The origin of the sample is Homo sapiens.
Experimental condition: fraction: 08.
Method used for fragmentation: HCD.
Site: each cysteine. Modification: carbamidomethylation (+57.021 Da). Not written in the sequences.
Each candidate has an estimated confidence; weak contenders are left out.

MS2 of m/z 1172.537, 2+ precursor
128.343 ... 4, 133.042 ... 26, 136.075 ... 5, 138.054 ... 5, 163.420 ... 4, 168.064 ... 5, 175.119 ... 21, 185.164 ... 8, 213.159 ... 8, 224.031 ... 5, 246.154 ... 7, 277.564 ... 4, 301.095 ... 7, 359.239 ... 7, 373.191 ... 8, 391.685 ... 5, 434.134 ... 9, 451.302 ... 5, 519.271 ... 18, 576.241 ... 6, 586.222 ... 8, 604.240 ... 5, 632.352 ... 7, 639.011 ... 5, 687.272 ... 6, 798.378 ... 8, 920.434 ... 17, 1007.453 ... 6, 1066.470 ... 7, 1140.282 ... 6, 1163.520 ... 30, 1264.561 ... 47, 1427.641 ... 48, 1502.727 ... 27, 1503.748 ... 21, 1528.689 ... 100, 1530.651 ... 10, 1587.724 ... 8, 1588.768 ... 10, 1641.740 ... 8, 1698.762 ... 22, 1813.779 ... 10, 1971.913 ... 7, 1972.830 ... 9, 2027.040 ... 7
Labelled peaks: 175.12 y1 +R; 246.15 y2 +A; 359.24 y3 +L; 519.27 y4 +C; 632.35 y5 +L; 920.43 y7 +CQ; 1163.52 y9 +NE; 1264.56 y10 +T; 1427.64 y11 +Y; 1528.69 y12 +T; 1641.74 y13 +L; 1698.76 y14 +G; 1971.91 y17 +GTD; 1066.47 y18++ +C; 213.16 b2 +LV; 373.19 b3 +C; 798.38 b8-H2O; 185.16 a2; 434.13 internal CGTD; 133.04 immonium C(cam); 136.08 immonium Y
Putative peptide: LVCGTDGLTYTNECQLCLAR
Estimated probability: 99%
Modified residues: only the fixed ones; Chemical formula: C96H158N28O34S3; Calculated monoisotopic mass: 2343.0657 Da; Matched intensity: 69%; Cleavages seen: 14 of 19; Species: Homo sapiens; Order not fixed by the main ion series: L1-V2, G4-D6, N12-E13, C14-Q15